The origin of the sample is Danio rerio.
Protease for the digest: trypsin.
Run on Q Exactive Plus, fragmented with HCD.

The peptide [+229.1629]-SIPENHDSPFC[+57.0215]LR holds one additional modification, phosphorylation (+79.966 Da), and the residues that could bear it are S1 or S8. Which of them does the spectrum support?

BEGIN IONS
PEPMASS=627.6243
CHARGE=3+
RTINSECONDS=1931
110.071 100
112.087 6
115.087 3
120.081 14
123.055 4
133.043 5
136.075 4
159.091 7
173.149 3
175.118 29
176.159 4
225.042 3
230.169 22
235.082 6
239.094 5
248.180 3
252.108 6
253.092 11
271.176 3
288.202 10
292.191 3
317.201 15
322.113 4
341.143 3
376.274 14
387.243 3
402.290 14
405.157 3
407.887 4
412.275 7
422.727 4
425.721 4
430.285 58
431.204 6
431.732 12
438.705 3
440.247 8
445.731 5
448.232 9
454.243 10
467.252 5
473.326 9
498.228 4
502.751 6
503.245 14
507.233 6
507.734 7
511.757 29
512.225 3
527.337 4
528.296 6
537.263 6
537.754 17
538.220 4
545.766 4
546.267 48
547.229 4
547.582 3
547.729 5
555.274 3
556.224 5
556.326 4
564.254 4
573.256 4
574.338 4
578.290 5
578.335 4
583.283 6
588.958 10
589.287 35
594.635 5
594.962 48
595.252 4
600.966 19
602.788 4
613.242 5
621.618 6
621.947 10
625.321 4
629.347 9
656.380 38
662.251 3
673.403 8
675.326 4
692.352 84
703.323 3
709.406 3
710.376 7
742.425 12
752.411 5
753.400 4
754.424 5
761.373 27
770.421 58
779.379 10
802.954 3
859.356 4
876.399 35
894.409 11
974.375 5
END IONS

The modified site is S8, giving [+229.1629]-SIPENHDS[+79.9663]PFC[+57.0215]LR. S8 fits b2 at 430.285, b4 at 656.380 and b5 at 770.421; the alternative, S1, fails to.

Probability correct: 99%
Peak annotations: {"imm H": 110.07, "y5": 692.35, "b5": 770.42, "b2": 430.29, "prec-H3PO4+++": 594.96, "b8-H3PO4++": 546.27, "b4": 656.38, "y7-H3PO4": 876.40, "y1": 175.12, "b7++": 511.76, "y6-H3PO4": 761.37, "tag ion": 230.17, "b1": 317.20, "a2": 402.29, "imm F": 120.08, "b7-NH3++": 503.25, "a5": 742.43, "HD internal": 253.09, "b6++": 454.24, "prec-NH3+++": 621.95, "y2": 288.20, "y3": 448.23, "y8-H3PO4++ 13C": 507.73, "b2-H2O": 412.28, "b7-H2O++": 502.75, "NH internal": 252.11, "y8-H3PO4++": 507.23, "imm R-NH3": 112.09, "y3-NH3": 431.20, "prec-H2O+++": 621.62, "y8++": 556.22, "imm C(cam)": 133.04, "b6-NH3++": 445.73, "b5-H2O": 752.41, "y7": 974.38, "y9++": 613.24, "y6": 859.36, "b8++": 595.25, "y5-NH3": 675.33, "y9-H3PO4++": 564.25, "b5-NH3": 753.40, "b3": 527.34, "PFC[+57.0215] internal": 405.16, "y2-NH3": 271.18, "y7-H3PO4++": 438.71, "PEN internal": 341.14}